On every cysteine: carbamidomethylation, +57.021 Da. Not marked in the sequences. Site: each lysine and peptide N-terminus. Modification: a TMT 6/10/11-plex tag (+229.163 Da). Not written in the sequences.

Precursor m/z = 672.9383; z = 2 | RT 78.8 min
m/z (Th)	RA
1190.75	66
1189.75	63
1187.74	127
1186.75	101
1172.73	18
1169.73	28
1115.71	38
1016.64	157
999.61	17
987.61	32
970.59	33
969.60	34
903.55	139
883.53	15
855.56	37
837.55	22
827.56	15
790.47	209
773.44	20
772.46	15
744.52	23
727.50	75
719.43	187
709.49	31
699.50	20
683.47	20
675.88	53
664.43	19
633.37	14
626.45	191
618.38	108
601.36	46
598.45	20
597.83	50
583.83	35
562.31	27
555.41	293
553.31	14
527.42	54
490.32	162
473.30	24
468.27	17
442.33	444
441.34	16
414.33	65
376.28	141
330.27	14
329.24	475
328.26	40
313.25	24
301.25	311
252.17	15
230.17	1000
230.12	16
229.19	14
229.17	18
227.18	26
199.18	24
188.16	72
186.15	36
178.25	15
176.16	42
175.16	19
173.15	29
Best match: VLLATQNK, probability 0.99
Modified residues: only the fixed ones
Calculated mass: 1343.8542 Da
Matched intensity: 80%
Bonds covered: 7 of 7
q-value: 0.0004
From protein: dITP/XTP pyrophosphatase (Dhaf_4388, B8FVJ1)
Neutral mass: 1343.862 Da
Residues whose order the peaks leave open: none
Fragment ions: intact tag = 230.17; b1 = 329.24; b2 = 442.33; a1 = 301.25; b3 = 555.41; y5 = 790.47; b4 = 626.45; y4 = 719.43; y2 = 490.32; y7 = 1016.64; y1 = 376.28; y6 = 903.55; y3 = 618.38; b5 = 727.50; a2 = 414.33; a3 = 527.42; y3-NH3 = 601.36; b6 = 855.56; b7 = 969.60; b5-H2O = 709.49; LL internal = 227.18; y2-NH3 = 473.30; LL-CO internal = 199.18; b6-H2O = 837.55; a5 = 699.50; y5-NH3 = 773.44; a4 = 598.45; parent-NH3^2 = 664.43; y7-NH3 = 999.61; TQ internal = 230.12; y5-H2O = 772.46; a6 = 827.56

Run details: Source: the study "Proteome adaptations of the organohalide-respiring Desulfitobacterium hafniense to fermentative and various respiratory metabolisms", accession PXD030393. The sample originates from Desulfitobacterium hafniense DCB-2. Recorded for this sample: strain: DCB-2; material: cells; extract: OFF-Gel peptide fraction; fraction: 12. The digest was prepared with trypsin. Instrument: Orbitrap Fusion Lumos (fragmentation by HCD).